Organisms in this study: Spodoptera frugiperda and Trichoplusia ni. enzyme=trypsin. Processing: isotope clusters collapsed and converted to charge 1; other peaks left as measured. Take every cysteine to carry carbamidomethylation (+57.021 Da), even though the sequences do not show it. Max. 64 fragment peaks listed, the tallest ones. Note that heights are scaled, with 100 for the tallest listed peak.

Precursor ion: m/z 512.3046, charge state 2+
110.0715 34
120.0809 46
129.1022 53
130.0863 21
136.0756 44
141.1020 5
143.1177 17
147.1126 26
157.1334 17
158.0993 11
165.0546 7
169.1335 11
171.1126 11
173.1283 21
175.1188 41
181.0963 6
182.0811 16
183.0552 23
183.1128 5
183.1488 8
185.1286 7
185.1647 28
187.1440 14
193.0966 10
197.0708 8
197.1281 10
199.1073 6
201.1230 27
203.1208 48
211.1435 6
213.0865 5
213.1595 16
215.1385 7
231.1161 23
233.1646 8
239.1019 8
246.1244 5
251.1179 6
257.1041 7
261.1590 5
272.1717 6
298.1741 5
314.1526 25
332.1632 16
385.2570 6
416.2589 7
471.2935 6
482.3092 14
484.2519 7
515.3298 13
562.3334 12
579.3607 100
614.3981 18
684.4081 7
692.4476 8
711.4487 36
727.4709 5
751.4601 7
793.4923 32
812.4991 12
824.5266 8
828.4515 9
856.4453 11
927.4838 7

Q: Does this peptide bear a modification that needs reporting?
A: Negative.

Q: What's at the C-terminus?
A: R, that is, arginine.

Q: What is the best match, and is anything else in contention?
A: MVTLPPPIR, 99%

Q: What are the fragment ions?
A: y1 (175.1188), y3 (385.2570), y4 (482.3092), y5 (579.3607), y6 (692.4476), y7 (793.4923), b2 (231.1161), b3 (332.1632), y5-NH3 (562.3334), b3-H2O (314.1526), a2 (203.1208)

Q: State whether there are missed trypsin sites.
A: The peptide contains none.

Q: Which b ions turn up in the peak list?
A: b2 and b3.

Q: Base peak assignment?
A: Ion y5 is the peak at m/z 579.3607: the last 5 residues (PPPIR), charge 1+.